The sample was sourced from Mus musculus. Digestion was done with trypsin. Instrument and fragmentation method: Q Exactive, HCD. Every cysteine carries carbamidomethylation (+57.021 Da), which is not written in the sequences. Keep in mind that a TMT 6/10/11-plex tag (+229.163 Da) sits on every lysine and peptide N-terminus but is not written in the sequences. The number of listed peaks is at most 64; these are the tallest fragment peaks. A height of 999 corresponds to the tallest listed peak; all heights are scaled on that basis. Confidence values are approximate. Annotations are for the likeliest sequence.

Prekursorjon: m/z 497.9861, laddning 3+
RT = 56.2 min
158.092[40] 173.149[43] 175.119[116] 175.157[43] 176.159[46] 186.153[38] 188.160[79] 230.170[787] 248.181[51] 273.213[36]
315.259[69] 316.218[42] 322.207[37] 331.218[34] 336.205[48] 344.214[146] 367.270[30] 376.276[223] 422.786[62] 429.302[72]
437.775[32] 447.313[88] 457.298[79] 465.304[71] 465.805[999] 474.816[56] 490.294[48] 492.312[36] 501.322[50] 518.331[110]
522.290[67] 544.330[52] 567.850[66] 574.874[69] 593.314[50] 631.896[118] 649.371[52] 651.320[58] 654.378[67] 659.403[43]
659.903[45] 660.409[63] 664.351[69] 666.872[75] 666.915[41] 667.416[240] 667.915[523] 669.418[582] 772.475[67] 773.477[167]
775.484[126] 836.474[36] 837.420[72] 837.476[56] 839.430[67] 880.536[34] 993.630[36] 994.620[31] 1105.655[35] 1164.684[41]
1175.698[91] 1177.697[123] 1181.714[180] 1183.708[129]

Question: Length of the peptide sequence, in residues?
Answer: It has 7 residues.

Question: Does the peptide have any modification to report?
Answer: No, there is none to report.

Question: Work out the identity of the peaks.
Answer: 376.276 = y1; 367.270 = y2 2+; 474.816 = y4 2+; 518.331 = y5 2+; 574.874 = y6 2+; 344.214 = b1; 457.298 = b2; 544.330 = b3; 422.786 = y3-NH3 2+; 316.218 = a1; 429.302 = a2; 492.312 = p-NH3 3+; 230.170 = whole tag

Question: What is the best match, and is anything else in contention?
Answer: NLSSQKK [99%]

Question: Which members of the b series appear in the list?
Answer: b1, b2 and b3.

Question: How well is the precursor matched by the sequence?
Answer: Calculation gives m/z 497.9869, hence an error of -1.6 ppm.

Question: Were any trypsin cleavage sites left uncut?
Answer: The enzyme failed to cut after K6, giving a count of 1.

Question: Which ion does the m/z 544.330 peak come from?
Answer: The m/z 544.330 peak is b3, meaning the first 3 residues (NLS), charge 1+.